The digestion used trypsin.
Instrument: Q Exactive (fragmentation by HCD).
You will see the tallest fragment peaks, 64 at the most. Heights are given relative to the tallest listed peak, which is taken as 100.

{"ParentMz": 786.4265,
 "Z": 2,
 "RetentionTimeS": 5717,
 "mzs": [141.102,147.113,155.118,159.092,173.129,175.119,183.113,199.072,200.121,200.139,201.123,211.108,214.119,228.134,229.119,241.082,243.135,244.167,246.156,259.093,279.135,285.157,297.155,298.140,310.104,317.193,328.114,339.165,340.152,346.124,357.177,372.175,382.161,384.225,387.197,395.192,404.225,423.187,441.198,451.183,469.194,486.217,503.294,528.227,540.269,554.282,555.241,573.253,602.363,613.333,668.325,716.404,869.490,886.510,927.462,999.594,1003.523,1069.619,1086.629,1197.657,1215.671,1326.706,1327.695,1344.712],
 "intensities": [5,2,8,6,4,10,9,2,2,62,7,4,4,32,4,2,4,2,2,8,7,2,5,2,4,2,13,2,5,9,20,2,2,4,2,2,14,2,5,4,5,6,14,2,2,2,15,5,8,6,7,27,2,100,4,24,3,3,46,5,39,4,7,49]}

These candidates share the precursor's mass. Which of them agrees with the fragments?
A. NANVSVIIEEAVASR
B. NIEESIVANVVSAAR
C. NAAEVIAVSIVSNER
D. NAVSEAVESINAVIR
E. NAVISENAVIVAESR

Selected: B, NIEESIVANVVSAAR. In terms of matched b and y ions, the counts are 3 for A, 16 for B, 1 for C, 2 for D and 2 for E.

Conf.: 99%
Annotated peaks: 173.129 int SI-28 | 175.119 y1 | 183.113 int SI-18 | 200.139 a2 | 201.123 int SI | 211.108 b2-17 | 214.119 int NV | 228.134 b2 | 241.082 int EE-18 | 243.135 int IE | 246.156 y2 | 259.093 int EE | 285.157 int VAN | 317.193 y3 | 328.114 int EES-18 | 339.165 b3-18 | 340.152 b3-17 | 346.124 int EES | 357.177 b3 | 372.175 int IEE | 384.225 int VANV | 387.197 y4-17 | 404.225 y4 | 469.194 b4-17 | 486.217 b4 | 503.294 y5 | 555.241 b5-18 | 573.253 b5 | 602.363 y6 | 668.325 b6-18 | 716.404 y7 | 869.490 y9-17 | 886.510 y9 | 999.594 y10 | 1086.629 y11 | 1197.657 y12-18 | 1215.671 y12 | 1327.695 y13-17 | 1344.712 y13